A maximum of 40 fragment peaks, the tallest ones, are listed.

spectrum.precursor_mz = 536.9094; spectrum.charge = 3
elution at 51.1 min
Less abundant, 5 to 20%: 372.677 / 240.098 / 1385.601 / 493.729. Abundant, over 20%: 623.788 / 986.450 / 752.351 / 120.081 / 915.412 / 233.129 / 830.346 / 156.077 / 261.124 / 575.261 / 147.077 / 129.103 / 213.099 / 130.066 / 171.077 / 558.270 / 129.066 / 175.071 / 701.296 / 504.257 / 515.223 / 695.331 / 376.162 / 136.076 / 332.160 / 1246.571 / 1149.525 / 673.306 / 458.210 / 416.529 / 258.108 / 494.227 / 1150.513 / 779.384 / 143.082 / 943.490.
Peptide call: DNREWEFQKYGH
Assignment confidence: very strong, 99%
Molecular formula: C72H97N21O22
Monoisotopic mass: 1607.7117 Da
Precursor error: -3.3 ppm
Share of listed intensity explained: 29%
Organism: Trichoplusia ni
Precursor neutral mass: 1607.706 Da
Stretches of unproven order: D1-E4, F7-Q8
Identified fragments: F immonium 120.081, b6 830.346, y1 156.077, y2 213.099, b5 701.296, y4 504.257, b4 515.223, y3 376.162, Y immonium 136.076, a5 673.306, y6 779.384

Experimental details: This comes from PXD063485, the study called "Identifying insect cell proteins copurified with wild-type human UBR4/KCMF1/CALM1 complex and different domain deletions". The specimen is from Trichoplusia ni. Sample conditions: strain: High Five cells; material: purified recombinant human UBR4/KCMF1/CALM1 complex with copurified insect proteins; extract: HisTrap affinity and size-exclusion purification. The proteins had been digested by Asp-N. Instrument: Orbitrap Exploris 480; fragmentation: HCD.